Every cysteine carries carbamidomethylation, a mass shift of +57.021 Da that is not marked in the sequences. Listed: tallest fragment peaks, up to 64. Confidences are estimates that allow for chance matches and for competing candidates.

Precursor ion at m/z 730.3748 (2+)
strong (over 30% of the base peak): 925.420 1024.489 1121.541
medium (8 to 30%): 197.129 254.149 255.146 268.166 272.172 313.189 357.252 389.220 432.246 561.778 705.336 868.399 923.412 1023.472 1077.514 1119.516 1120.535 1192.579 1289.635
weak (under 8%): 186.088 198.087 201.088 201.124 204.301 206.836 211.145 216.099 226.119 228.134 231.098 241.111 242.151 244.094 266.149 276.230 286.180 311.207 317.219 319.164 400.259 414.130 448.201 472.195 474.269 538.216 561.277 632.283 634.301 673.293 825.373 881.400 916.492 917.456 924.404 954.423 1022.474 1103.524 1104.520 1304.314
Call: GLPAPVGYACTTPR (prob. 0.99)
Modifications: only the fixed ones
Chemical formula: C64H102N18O19S
Calculated mass: 1458.7289 Da
Precursor error: +4.2 ppm
Explained intensity: 66%
Bonds covered: 10 of 13
Observed mass: 1458.735 Da
Stretches of unproven order: G1-L2, P13-R14
Explained peaks: 925.42 -> y8, 1121.54 -> y10, 1024.49 -> y9, 705.34 -> y6, 268.17 -> b3, 197.13 -> int. PV, 254.15 -> int. PVG, 868.40 -> y7, 255.15 -> y2-NH3, 1192.58 -> y11, 272.17 -> y2, 1289.64 -> y12, 634.30 -> y5, 561.28 -> y10++, 474.27 -> y4, 1104.52 -> y10-NH3, 266.15 -> int. PAP, 1103.52 -> y10-H2O, 211.15 -> int. LP

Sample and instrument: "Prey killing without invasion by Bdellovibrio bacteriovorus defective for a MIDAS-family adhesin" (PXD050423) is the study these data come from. The sample: organism: Escherichia coli prey with Bdellovibrio bacteriovorus predator; strain: B. bacteriovorus HD100 Δbd0875 on E. coli S17-1; material: empty bdelloplasts enriched by Percoll gradient; genotype: predator deletion of bd0875 (MIDAS adhesin). Protease used: trypsin. The measurements used Q Exactive as the mass spectrometer and HCD for fragmentation.